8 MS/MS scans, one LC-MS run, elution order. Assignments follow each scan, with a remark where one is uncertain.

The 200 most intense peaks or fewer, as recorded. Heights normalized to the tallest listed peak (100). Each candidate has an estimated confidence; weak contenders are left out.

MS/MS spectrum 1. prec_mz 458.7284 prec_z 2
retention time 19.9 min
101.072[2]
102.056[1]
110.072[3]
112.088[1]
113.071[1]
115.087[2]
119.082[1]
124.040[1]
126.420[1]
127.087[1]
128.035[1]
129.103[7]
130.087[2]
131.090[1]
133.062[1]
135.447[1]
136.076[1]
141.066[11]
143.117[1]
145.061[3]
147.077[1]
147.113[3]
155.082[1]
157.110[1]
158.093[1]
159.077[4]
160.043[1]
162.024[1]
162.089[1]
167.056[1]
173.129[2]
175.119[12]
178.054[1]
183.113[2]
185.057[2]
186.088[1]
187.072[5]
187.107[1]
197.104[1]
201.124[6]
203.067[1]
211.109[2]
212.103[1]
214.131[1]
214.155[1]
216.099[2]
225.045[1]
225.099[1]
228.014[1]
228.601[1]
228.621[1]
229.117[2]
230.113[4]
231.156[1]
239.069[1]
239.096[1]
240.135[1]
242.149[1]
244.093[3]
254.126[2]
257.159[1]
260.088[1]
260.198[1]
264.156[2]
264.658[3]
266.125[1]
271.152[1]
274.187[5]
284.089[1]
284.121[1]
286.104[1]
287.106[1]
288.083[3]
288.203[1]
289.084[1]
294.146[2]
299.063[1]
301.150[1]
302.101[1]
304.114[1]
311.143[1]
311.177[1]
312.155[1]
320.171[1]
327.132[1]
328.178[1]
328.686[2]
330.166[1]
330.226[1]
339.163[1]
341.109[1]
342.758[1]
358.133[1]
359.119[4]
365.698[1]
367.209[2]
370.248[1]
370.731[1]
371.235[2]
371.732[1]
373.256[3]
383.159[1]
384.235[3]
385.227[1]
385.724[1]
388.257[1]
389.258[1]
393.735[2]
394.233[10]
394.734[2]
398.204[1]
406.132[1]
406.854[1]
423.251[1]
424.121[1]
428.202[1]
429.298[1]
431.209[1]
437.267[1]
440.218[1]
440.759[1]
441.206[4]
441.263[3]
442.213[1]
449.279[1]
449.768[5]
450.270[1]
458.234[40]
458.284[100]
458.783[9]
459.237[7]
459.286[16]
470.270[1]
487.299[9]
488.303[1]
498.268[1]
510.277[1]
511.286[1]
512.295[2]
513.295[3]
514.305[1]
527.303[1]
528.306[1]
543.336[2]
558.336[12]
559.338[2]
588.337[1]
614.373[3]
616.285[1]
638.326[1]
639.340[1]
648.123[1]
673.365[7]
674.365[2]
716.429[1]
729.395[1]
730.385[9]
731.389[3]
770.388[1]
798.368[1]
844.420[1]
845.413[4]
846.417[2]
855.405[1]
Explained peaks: y1 at 175.119, y2 at 274.187, y3 at 373.256, y4 at 487.299, y5 at 558.336, y6 at 730.385, y6++ at 365.698, y7 at 845.413, b2 at 187.072, b3 at 359.119, y1-H2O at 157.110, y1-NH3 at 158.093, y2-NH3 at 257.159, y4-NH3 at 470.270, b3-H2O at 341.109, a2 at 159.077, internal D[Carbamidomethyl]AN at 358.133, R-NH3 immonium at 112.088, y4 M+1 at 488.303, y5 M+1 at 559.338, y6 M+1 at 731.389, y7 M+1 at 846.417
First choice: ADD[Carbamidomethyl]ANVVR
P(correct): 40%
Runners-up: AD[Carbamidomethyl]DANVVR (30%); [Carbamidomethyl]-ADDANVVR (5%)
The peaks do not settle the modification site.
Precursor neutral mass: 915.442 Da

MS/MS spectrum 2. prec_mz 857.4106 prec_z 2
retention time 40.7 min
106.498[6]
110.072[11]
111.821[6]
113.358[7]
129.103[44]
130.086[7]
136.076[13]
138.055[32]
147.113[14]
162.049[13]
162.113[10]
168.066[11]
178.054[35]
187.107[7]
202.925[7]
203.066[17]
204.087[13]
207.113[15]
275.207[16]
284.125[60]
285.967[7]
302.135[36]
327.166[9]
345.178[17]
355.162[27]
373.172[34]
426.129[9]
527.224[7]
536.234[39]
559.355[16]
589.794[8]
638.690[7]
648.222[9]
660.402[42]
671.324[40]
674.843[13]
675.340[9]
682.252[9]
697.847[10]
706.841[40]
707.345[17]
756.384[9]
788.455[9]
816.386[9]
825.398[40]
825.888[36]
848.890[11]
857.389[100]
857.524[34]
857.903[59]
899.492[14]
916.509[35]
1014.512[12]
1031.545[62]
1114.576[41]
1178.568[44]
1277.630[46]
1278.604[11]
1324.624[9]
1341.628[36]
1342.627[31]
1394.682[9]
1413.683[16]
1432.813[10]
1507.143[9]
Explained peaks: y1 at 147.113, y2 at 275.207, y5 at 559.355, y6 at 660.402, y7 at 788.455, y8 at 916.509, y9 at 1031.545, y10 at 1178.568, y10++ at 589.794, y11 at 1341.628, y11++ at 671.324, y12++ at 706.841, y13++ at 756.384, b2 at 203.066, b3 at 302.135, b4 at 373.172, b5 at 536.234, y1-H2O at 129.103, y1-NH3 at 130.086, y8-NH3 at 899.492, y9-NH3 at 1014.512, y10-CH4SO at 1114.576, y11-NH3 at 1324.624, y12-H2O at 1394.682, y12-CH4SO++ at 674.843, y12-H2O++ at 697.847, b3-H2O at 284.125, b4-H2O at 355.162, a4 at 345.178, prec-NH3++ at 848.890, internal SV at 187.107, internal YM[Oxidation]D at 426.129, Y immonium at 136.076, y12-CH4SO++ M+1 at 675.340, y12++ M+1 at 707.345, y11 M+1 at 1342.627
First choice: N[Deamidated]SVAYM[Oxidation]DQQTGNLKK
P(correct): 99%
Runners-up: n/a
PTMs: deamidation on N1 and oxidation on M6
Mass error: +1.6 ppm
Precursor neutral mass: 1712.807 Da
Order taken from the database: N1-S2, G11-L13

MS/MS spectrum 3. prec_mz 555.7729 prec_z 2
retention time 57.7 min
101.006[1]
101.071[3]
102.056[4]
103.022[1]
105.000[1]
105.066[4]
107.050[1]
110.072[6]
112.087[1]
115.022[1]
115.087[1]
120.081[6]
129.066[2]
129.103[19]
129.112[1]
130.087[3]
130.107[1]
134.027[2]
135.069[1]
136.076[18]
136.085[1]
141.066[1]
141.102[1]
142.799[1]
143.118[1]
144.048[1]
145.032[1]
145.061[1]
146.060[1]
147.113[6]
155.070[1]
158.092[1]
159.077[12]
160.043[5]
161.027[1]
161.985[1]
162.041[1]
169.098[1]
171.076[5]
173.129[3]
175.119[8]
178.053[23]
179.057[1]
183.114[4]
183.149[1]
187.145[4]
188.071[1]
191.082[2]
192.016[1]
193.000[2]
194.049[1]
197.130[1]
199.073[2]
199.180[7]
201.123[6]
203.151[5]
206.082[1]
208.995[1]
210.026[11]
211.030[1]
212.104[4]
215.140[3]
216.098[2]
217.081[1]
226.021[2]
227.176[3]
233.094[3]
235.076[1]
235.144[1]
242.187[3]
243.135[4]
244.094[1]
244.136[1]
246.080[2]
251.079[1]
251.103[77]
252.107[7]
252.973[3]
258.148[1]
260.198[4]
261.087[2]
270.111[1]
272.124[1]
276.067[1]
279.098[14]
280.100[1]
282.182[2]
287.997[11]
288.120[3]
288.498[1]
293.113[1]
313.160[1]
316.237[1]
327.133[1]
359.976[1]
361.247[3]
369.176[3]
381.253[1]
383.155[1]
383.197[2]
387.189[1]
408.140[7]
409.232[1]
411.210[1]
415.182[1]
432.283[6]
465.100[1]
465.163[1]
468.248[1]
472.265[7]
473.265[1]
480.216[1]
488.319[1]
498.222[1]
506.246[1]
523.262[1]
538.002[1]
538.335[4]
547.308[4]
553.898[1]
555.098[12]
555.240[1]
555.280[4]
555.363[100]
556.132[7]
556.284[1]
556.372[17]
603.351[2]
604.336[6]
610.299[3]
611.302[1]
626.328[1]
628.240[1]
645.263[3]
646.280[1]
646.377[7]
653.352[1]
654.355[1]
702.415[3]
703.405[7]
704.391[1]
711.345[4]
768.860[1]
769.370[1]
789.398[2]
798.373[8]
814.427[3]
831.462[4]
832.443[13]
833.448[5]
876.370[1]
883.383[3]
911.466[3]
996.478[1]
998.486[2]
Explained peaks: y1 at 147.113, y2 at 260.198, y3 at 361.247, y4 at 432.283, y5 at 547.308, y6 at 646.377, y7 at 832.443, b2 at 279.098, b3 at 465.163, y1-H2O at 129.103, y1-NH3 at 130.087, y2-H2O at 242.187, y7-H2O at 814.427, b2-H2O at 261.087, a2 at 251.103, internal DAT-H2O at 270.111, internal DAT at 288.120, internal VDAT at 387.189, Y immonium at 136.076, y1-H2O M+1 at 130.107, a2 M+1 at 252.107, b2 M+1 at 280.100, y7 M+1 at 833.448
First choice: DYE[Carbamidomethyl]VDATLK
P(correct): 50%
Runners-up: DYEVD[Carbamidomethyl]ATLK (25%)
The peaks do not settle the modification site.
Precursor neutral mass: 1109.531 Da

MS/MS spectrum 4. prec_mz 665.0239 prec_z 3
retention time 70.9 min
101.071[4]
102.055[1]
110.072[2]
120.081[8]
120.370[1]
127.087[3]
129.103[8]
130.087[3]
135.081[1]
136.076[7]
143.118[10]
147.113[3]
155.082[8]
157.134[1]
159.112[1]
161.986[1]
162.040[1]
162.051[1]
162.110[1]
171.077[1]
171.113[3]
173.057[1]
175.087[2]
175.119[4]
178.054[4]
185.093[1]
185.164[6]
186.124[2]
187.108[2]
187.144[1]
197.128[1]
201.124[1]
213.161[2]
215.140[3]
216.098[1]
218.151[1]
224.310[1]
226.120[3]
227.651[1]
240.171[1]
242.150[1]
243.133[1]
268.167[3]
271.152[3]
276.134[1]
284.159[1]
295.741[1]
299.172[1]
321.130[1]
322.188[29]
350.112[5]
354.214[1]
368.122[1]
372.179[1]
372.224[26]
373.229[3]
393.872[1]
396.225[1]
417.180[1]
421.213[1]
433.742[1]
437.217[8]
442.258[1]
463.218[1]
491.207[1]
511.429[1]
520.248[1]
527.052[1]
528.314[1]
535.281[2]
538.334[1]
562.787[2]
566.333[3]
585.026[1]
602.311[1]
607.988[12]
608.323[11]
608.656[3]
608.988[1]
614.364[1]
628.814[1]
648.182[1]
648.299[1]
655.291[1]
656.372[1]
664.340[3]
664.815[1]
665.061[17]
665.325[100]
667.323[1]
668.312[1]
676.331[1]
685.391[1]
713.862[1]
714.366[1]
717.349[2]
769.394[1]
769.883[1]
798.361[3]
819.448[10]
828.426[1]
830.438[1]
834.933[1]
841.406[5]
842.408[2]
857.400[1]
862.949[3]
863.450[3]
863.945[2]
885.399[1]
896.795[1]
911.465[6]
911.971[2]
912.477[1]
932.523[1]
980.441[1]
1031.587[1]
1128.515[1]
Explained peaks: y1 at 147.113, y2 at 218.151, y4 at 372.224, y6 at 528.314, y7 at 656.372, y9 at 828.426, y12 at 1128.515, y13++ at 628.814, y15++ at 713.862, y18++ at 862.949, y19++ at 911.465, y19+++ at 607.988, b2 at 171.113, b3 at 268.167, b6 at 566.333, y1-H2O at 129.103, y1-NH3 at 130.087, y2-NH3 at 201.124, y4-H2O at 354.214, y16-NH3++ at 769.394, a2 at 143.118, a3 at 240.171, a6 at 538.334, internal PGA at 226.120, internal GLQ at 299.172, internal PGLQ at 396.225, Q immonium at 101.071, y4 M+1 at 373.229, y19+++ M+1 at 608.323, y19+++ M+2 at 608.656, y19+++ M+3 at 608.988, y15++ M+1 at 714.366, y18++ M+1 at 863.450, y18++ M+2 at 863.945, y19++ M+1 at 911.971, y19++ M+2 at 912.477
First choice: GLPGLQGIKGDQGDQGVPGAK isolated at M+1
P(correct): 99%
Runners-up: n/a
PTMs: none
Precursor neutral mass: 1992.050 Da (M+1 peak)
Order taken from the database: G1-L2, G4-Q6, G7-I8, G10-Q12, G13-D14, G16-V17, P18-G19

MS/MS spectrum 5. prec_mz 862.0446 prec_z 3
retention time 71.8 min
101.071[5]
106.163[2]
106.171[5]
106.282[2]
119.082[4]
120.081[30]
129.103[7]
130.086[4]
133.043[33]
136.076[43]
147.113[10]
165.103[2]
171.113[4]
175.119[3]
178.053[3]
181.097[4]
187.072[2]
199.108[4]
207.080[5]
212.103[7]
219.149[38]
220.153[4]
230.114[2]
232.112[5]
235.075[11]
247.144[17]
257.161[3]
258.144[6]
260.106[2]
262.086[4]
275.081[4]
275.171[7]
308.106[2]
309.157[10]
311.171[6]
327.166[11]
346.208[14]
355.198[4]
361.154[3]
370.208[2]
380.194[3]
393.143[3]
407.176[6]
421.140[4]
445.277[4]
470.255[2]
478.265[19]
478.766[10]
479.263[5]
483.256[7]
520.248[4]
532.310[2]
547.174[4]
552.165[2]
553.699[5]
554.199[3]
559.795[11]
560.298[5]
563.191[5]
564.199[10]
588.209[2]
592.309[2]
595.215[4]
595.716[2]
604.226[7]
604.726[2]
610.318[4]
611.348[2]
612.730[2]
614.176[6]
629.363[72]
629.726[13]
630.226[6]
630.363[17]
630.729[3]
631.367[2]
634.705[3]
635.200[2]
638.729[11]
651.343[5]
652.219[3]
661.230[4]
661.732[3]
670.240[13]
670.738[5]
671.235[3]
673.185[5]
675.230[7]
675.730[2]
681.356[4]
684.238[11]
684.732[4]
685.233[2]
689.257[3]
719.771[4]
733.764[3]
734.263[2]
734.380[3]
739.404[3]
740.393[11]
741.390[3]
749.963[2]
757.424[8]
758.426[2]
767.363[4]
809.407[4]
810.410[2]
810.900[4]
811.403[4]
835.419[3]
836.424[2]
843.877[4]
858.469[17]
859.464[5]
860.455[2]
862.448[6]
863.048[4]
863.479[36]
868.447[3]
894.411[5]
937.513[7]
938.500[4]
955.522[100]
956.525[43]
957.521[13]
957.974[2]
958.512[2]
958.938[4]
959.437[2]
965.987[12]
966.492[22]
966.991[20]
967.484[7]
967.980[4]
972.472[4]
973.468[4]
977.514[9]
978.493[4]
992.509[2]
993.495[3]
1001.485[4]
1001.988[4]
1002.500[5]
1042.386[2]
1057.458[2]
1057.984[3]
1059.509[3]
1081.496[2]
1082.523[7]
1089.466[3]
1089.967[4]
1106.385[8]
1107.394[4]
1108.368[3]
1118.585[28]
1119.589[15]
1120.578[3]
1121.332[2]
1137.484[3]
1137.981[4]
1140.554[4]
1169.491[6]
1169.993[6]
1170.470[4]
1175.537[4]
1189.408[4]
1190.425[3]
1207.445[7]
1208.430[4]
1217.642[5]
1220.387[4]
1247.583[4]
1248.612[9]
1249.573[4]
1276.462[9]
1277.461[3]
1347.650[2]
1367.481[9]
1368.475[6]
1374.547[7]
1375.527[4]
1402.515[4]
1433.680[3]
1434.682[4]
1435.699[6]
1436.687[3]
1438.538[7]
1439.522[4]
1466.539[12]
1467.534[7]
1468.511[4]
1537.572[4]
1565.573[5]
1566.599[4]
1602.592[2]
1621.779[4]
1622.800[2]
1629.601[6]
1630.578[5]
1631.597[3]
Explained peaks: y1 at 147.113, y2 at 275.171, y3 at 346.208, y4 at 445.277, y5 at 532.310, y6 at 629.363, y7 at 757.424, y8 at 858.469, y9 at 955.522, y9++ at 478.265, y10 at 1118.585, y10++ at 559.795, y11 at 1217.642, y16++ at 894.411, y17++ at 958.938, y19++ at 1089.466, y20++ at 1169.491, b2 at 247.144, b3 at 407.176, b9 at 1106.385, b10 at 1207.445, b11 at 1367.481, b12 at 1466.539, b13 at 1629.601, y1-H2O at 129.103, y1-NH3 at 130.086, y2-H2O at 257.161, y2-NH3 at 258.144, y6-H2O at 611.348, y7-H2O at 739.404, y7-NH3 at 740.393, y7-H2O++ at 370.208, y9-H2O at 937.513, y9-NH3 at 938.500, b9-CH4SO at 1042.386, a2 at 219.149, a12 at 1438.538, internal VA at 171.113, internal PT-H2O at 181.097, internal PT at 199.108, internal TQ-H2O at 212.103, internal TQ at 230.114, internal C[Carbamidomethyl]V-CO at 232.112, internal C[Carbamidomethyl]V at 260.106, internal NM[Oxidation] at 262.086, internal C[Carbamidomethyl]N at 275.081, internal FC[Carbamidomethyl] at 308.106, internal PTQ-H2O at 309.157, internal PTQ at 327.166, internal PSVA at 355.198, internal TC[Carbamidomethyl]V at 361.154, internal PSVAQ at 483.256, internal PTQPSV at 610.318, Q immonium at 101.071, F immonium at 120.081, C(cam) immonium at 133.043, Y immonium at 136.076, a2 M+1 at 220.153, y9++ M+1 at 478.766, y10++ M+1 at 560.298, y6 M+1 at 630.363, y6 M+2 at 631.367, y7-NH3 M+1 at 741.390, y7 M+1 at 758.426, y9 M+1 at 956.525, y9 M+2 at 957.521, y17++ M+1 at 959.437, y19++ M+1 at 1089.967, b9 M+1 at 1107.394, y10 M+1 at 1119.589, y20++ M+1 at 1169.993, b11 M+1 at 1368.475, b12 M+1 at 1467.534
First choice: VFC[Carbamidomethyl]NM[Oxidation]ETGETC[Carbamidomethyl]VYPTQPSVAQK plus a sodium ion in place of a proton (+21.982 Da), site not determined
P(correct): 90%
Runners-up: n/a
Precursor neutral mass: 2583.112 Da

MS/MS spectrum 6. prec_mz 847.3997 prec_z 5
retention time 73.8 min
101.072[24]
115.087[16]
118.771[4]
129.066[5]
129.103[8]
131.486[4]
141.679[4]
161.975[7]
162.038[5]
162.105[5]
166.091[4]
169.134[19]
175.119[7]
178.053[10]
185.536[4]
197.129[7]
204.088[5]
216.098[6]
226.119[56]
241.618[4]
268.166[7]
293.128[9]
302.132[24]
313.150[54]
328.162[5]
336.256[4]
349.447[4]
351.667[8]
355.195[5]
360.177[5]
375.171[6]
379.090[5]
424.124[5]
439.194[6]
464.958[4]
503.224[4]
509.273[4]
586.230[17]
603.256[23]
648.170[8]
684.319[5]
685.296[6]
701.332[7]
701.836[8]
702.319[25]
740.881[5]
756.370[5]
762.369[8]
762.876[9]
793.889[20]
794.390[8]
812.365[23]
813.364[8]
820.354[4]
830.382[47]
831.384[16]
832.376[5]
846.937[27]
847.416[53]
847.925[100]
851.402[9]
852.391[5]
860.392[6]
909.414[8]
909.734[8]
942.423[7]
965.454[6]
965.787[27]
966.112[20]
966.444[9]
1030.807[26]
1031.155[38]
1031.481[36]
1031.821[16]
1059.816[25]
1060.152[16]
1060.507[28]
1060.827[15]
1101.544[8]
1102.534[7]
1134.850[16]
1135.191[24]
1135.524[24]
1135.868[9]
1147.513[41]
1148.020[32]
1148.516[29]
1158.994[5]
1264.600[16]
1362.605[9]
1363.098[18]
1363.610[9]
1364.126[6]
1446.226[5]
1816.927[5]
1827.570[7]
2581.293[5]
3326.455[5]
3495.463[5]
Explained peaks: y1 at 175.119, y6 at 860.392, y8 at 1101.544, y9 at 1264.600, y10++ at 701.332, y12++ at 793.889, y13++ at 851.402, y18++ at 1147.513, y22++ at 1362.605, y24+++ at 965.454, y26+++ at 1030.807, y27+++ at 1059.816, y28+++ at 1102.534, y29+++ at 1134.850, b3 at 328.162, b5 at 603.256, b6 at 702.319, b7 at 830.382, y11-H2O++ at 756.370, b4-NH3 at 439.194, b5-NH3 at 586.230, b6-H2O at 684.319, b6-NH3 at 685.296, b7-H2O at 812.365, b8-H2O at 909.414, a1 at 101.072, internal PV-CO at 169.134, internal PV at 197.129, internal QS at 216.098, internal QP at 226.119, internal PVA at 268.166, internal PQS at 313.150, internal SPVA at 355.195, internal QQM[Oxidation]V at 503.224, internal PQSPV at 509.273, y10++ M+1 at 701.836, y12++ M+1 at 794.390, b7-H2O M+1 at 813.364, b7 M+1 at 831.384, y24+++ M+1 at 965.787, y27+++ M+1 at 1060.152, y29+++ M+1 at 1135.191, y29+++ M+2 at 1135.524, y29+++ M+3 at 1135.868, y18++ M+1 at 1148.020, y18++ M+2 at 1148.516, y22++ M+1 at 1363.098, y22++ M+2 at 1363.610
First choice: QAQQM[Oxidation]VQPQSPVAVSQSKPGC[Carbamidomethyl]YDN[Deamidated]GKHYQINQQWER isolated at M+1
P(correct): 90%
Runners-up: n/a
PTMs: oxidation on M5, carbamidomethylation on C21 and deamidation on N24
Precursor neutral mass: 4231.962 Da (M+1 peak)
Order taken from the database: Q1-Q3, Q4-M5, P11-V12, A13-V14, S15-K18, P19-D23, G25-K26, Q29-I30, N31-E35

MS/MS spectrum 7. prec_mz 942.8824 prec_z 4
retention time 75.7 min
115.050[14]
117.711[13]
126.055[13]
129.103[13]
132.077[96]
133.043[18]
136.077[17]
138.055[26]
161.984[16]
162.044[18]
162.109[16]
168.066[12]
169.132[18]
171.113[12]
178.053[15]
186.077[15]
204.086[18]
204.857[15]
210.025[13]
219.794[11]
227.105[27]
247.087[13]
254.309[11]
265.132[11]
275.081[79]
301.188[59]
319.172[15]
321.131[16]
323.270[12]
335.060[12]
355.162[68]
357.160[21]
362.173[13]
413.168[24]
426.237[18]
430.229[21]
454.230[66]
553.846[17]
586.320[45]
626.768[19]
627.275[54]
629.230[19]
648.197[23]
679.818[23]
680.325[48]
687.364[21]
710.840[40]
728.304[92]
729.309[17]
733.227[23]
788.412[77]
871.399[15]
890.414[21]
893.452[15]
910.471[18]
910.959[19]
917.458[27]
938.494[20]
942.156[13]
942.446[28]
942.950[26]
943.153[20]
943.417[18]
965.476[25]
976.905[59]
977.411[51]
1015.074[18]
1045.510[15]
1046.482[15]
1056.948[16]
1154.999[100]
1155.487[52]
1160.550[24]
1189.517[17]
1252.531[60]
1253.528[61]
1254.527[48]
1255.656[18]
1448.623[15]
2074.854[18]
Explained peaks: y3 at 301.188, y4 at 430.229, y6 at 586.320, y7 at 687.364, y8 at 788.412, y9 at 917.458, y10 at 1045.510, y11 at 1160.550, y13++ at 679.818, y19++ at 976.905, y20++ at 1056.948, y22++ at 1154.999, b2 at 275.081, b6 at 629.230, b7 at 728.304, y1-H2O at 129.103, a2 at 247.087, internal PGAE at 355.162, internal C[Carbamidomethyl]PV at 357.160, internal PEGE at 413.168, internal PGAEV at 454.230, internal PEGEC[Carbamidomethyl]C[Carbamidomethyl] at 733.227, C(cam) immonium at 133.043, b7 M+1 at 729.309, y19++ M+1 at 977.411
First choice: NC[Carbamidomethyl]PGAEVPEGEC[Carbamidomethyl]C[Carbamidomethyl]PVC[Carbamidomethyl]PDGSESPTDQETTGVEGPK plus a sodium ion in place of a proton (+21.982 Da), site not determined
P(correct): 40%
Runners-up: n/a
Precursor neutral mass: 3767.500 Da

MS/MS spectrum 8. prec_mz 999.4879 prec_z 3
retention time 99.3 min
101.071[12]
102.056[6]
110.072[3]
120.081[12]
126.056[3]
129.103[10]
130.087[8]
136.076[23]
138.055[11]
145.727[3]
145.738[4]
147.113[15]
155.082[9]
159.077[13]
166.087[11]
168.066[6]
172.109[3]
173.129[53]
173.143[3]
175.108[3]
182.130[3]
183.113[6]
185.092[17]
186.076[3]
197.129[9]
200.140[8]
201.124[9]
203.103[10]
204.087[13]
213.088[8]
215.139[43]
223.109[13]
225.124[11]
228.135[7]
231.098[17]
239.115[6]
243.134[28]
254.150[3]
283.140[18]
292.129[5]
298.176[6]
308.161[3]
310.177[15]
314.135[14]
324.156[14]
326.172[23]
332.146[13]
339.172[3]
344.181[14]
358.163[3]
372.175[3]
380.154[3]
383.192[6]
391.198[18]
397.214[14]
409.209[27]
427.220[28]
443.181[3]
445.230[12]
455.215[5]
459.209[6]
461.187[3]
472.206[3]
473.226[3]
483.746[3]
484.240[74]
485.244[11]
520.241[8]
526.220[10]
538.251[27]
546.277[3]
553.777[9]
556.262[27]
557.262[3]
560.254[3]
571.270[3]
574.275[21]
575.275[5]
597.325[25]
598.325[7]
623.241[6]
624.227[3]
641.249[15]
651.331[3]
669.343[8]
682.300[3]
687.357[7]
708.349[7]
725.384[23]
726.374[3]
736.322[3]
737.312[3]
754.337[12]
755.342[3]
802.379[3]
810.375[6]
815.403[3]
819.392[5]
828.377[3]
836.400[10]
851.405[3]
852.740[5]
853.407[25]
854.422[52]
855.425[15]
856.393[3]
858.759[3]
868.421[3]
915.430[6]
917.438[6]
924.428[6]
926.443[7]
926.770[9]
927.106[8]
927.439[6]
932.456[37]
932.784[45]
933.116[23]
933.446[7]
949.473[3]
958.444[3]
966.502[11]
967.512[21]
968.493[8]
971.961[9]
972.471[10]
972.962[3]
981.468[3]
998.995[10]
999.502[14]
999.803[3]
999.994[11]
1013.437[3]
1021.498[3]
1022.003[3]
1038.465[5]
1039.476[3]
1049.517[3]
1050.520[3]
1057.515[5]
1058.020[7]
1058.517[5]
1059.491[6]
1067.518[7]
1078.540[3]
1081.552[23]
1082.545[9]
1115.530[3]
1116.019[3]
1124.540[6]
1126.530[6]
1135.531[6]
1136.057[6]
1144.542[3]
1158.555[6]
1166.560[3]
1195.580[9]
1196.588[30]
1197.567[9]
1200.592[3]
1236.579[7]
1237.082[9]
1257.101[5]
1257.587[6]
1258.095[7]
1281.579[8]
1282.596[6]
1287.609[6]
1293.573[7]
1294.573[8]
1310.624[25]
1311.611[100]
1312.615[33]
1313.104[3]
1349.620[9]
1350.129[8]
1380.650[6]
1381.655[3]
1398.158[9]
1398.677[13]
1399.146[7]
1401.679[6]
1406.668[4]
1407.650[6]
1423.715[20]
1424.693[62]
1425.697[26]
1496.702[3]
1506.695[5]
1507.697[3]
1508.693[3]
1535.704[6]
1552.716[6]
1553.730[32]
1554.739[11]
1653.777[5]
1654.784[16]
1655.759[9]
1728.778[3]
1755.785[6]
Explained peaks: y1 at 166.087, y2 at 223.109, y3 at 324.156, y8 at 924.428, y9 at 1038.465, y10 at 1166.560, y11 at 1281.579, y12 at 1380.650, y13 at 1508.693, y14++ at 836.400, y15 at 1728.778, y16++ at 915.430, y17++ at 971.961, y18++ at 1021.498, y22++ at 1257.587, y25++ at 1398.677, y25+++ at 932.784, b2 at 201.124, b3 at 298.176, b21++ at 1158.555, y14-H2O at 1653.777, y14-NH3 at 1654.784, y15-NH3++ at 856.393, b2-H2O at 183.113, b26-NH3++ at 1407.650, a2 at 173.129, Q immonium at 101.071, E immonium at 102.056, F immonium at 120.081, Y immonium at 136.076, y25+++ M+1 at 933.116, y25+++ M+2 at 933.446, y17++ M+1 at 972.471, y18++ M+1 at 1022.003, y9 M+1 at 1039.476, y22++ M+1 at 1258.095, y12 M+1 at 1381.655
First choice: SLPGQN[Deamidated]EDLVLTGYQVDKNKDDELTGF
P(correct): 50%
Runners-up: SLPGQ[Deamidated]NEDLVLTGYQVDKNKDDELTGF (30%)
The peaks do not settle the modification site.
Precursor neutral mass: 2995.442 Da

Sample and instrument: The peptides come from proteins digested with trypsin. Tandem mass spectra were obtained on Q Exactive.